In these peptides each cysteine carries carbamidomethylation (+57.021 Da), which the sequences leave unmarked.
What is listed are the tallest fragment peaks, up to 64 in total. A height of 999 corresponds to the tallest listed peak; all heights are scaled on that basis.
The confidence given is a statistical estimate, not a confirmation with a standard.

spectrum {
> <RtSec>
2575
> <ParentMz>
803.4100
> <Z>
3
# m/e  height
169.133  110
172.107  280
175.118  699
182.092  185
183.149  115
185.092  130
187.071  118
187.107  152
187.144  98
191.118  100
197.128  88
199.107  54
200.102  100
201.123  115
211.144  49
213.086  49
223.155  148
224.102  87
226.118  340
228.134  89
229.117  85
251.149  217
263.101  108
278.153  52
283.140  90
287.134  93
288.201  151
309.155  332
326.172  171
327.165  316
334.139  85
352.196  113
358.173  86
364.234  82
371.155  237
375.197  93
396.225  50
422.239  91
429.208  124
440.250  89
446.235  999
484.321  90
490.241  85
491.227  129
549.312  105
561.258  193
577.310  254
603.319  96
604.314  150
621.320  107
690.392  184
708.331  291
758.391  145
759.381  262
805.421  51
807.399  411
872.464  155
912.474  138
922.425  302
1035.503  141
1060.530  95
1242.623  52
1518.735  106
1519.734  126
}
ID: QAPQTIHLPSGEILDVFDAAER at M+1
Est. probability: 90%
Modified residues: none; Explained intensity: 77%; Backbone bonds with an ion: 10 of 21; Taxon: Homo sapiens; Neutral mass: 2407.208 Da (M+1 peak)
Peak annotations:
m/z 172.107: a2
m/z 175.118: y1
m/z 182.092: b2-H2O
m/z 183.149: int. LP-CO
m/z 185.092: int. PS
m/z 187.071: int. GE
m/z 200.102: b2
m/z 201.123: int. LD-CO
m/z 211.144: int. LP
m/z 223.155: int. IH-CO
m/z 226.118: int. PQ
m/z 229.117: int. LD
m/z 251.149: int. IH
m/z 263.101: int. FD
m/z 287.134: y2-NH3
m/z 309.155: int. PQT-H2O
m/z 327.165: int. PQT
m/z 334.139: int. FDA
m/z 352.196: int. TIH
m/z 358.173: y3-NH3
m/z 364.234: int. IHL
m/z 371.155: int. PSGE
m/z 375.197: y3
m/z 429.208: y4-NH3
m/z 440.250: int. PQTI
m/z 446.235: y4
m/z 561.258: y5
m/z 577.310: int. PQTIH
m/z 621.320: b12-H2O(2+)
m/z 690.392: int. PQTIHL
m/z 708.331: y6
m/z 758.391: b7-H2O
m/z 759.381: b7-NH3
m/z 807.399: y7
m/z 872.464: b8-NH3
m/z 922.425: y8
m/z 1035.503: y9
m/z 1242.623: b12-NH3
m/z 1518.735: y14
m/z 1519.734: y14 isotope

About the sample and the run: The sample was prepared from Homo sapiens. Urinary exosomes isolated from human urine; proteins digested, peptides fractionated for deep proteome analysis; ubiquitin-remnant (K-GG) peptides enriched by immunoprecipitation; LC-MS/MS on Q Exactive. Digestion of the proteins employed trypsin. Fragmentation by HCD.